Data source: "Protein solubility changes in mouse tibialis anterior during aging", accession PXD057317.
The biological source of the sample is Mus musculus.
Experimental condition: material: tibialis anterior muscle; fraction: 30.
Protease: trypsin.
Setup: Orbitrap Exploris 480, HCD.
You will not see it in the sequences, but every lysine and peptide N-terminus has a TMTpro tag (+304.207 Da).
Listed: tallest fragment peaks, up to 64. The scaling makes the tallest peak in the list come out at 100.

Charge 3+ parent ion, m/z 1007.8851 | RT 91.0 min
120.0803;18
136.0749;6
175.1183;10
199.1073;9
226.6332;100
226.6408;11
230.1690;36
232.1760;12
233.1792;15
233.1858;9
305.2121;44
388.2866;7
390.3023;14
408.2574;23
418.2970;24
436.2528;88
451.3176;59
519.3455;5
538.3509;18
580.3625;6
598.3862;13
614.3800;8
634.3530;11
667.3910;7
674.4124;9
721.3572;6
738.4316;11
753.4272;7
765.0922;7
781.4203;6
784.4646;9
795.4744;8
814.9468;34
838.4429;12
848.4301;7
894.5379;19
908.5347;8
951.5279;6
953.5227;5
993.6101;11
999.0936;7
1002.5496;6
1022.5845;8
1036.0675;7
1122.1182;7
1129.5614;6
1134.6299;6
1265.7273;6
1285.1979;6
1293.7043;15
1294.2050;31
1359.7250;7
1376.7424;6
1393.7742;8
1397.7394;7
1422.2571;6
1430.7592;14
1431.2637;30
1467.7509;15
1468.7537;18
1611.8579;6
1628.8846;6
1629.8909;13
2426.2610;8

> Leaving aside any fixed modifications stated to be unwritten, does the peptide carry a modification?
The answer is no.

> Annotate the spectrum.
451.32,y(1)
538.35,y(2)
667.39,y(3)
738.43,y(4)
908.53,y(6)
1134.63,y(8)
1628.88,y(13)
814.95,y(13) 2+
1036.07,y(17) 2+
1293.70,y(22) 2+
436.25,b(1)
634.35,b(3)
781.42,b(4)
838.44,b(5)
951.53,b(6)
1393.77,b(10)
1611.86,y(13)-NH3
1285.20,y(22)-NH3 2+
1629.89,b(12)-NH3
408.26,a(1)
753.43,a(4)
120.08,immonium F
305.21,tag ion
1294.21,y(22) 2+ iso1

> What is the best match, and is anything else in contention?
MPTFGLSLLEPRPSGPEAVAESK (prob. 99%)

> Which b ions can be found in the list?
b1, b3, b4, b5, b6 and b10.